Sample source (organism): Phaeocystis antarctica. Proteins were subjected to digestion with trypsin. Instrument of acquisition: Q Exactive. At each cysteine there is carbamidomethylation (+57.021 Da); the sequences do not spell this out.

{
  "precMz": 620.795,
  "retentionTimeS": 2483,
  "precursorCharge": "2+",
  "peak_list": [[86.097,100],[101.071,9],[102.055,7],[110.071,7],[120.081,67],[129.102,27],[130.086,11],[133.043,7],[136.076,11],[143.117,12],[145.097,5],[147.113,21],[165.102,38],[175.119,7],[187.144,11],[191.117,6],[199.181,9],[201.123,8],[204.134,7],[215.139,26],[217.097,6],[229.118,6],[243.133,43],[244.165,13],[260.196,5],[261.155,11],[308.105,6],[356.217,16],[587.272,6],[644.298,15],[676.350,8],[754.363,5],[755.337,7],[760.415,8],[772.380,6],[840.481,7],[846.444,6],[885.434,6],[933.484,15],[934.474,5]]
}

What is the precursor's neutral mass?
It is 1239.575 Da, since (m/z − 1.00728) × 2 gives that value.

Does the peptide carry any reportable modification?
None.

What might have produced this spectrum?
{"FCSGLCNAALK": 0.99}

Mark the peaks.
imm(L/I) (86.097); imm(F) (120.081); y1-H2O (129.102); y1-NH3 (130.086); imm(C(cam)) (133.043); y1 (147.113); y2 (260.196); b2 (308.105); y6 (676.350); y8 (846.444); y9 (933.484)

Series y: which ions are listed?
y1, y2, y6, y8 and y9.

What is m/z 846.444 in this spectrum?
m/z 846.444 is identified as y8, representing the last 8 residues (GLCNAALK), charge 1+.